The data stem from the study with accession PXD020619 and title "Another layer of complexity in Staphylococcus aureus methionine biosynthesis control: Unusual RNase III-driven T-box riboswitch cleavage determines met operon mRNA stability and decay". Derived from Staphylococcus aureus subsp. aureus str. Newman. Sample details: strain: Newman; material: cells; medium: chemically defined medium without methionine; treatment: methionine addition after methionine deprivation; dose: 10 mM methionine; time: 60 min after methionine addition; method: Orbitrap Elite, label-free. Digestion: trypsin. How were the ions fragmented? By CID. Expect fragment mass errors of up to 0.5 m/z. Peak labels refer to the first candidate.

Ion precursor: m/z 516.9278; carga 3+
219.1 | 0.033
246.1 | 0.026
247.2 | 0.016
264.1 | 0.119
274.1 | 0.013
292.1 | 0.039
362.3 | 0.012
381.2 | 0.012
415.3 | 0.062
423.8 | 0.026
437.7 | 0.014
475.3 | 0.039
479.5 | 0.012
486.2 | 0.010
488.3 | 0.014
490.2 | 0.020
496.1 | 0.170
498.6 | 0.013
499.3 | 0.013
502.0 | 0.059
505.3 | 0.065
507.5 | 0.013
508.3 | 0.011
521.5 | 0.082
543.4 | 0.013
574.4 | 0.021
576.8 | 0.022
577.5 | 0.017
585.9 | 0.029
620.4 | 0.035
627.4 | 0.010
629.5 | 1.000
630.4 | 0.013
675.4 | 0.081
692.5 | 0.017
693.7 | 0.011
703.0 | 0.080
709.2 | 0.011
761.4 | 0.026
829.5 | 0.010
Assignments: y7^2+ at 415.3, y9^2+ at 521.5, y10^2+ at 585.9, y11^2+ at 629.5, y12^2+ at 703.0, b2 at 292.1, y10-H2O^2+ at 576.8, y11-H2O^2+ at 620.4, b4-H2O at 490.2, a2 at 264.1
Top candidate: [Carbamidomethyl]-SFSEPDASKLPWK - highly likely, 85%
Formula: C71H105N17O22 | Theoretical neutral mass: 1547.7620 Da | Error: -0.3 ppm | Cleavages seen: 5 of 12 | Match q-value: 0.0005 | Observed mass: 1547.762 Da | Residues whose order the peaks leave open: P5-D6, A7-K13